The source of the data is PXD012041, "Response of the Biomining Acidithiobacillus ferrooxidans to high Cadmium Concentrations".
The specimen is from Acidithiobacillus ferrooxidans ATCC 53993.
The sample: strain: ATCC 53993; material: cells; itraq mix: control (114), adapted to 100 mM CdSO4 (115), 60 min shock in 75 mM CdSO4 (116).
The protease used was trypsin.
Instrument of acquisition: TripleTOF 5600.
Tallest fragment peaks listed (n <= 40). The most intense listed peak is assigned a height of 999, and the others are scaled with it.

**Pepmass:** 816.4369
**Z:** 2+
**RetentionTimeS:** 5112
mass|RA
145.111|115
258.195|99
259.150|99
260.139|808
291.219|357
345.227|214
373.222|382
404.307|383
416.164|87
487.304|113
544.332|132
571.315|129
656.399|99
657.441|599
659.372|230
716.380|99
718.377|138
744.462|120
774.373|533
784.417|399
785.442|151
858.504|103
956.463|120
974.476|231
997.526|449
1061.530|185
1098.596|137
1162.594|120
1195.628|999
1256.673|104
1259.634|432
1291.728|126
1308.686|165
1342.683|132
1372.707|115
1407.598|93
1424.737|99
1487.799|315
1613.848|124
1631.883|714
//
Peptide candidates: {"(+144.10)-DIPTPDESM(+15.99)VVIR": "90%"}
Modified residues: an iTRAQ 4-plex tag on the N-terminus and oxidation on M9; Calculated mass: 1630.8358 Da; Precursor error: +14.4 ppm; Backbone bonds with an ion: 4 of 12; Measured neutral mass: 1630.859 Da
Explained peaks:
m/z 145.111: intact tag
m/z 260.139: b(1)
m/z 345.227: a(2)
m/z 373.222: b(2)
m/z 571.315: b(4)
m/z 1061.530: y(9)
m/z 1162.594: y(10)
m/z 1195.628: y(11)-CH4SO
m/z 1259.634: y(11)
m/z 1372.707: y(12)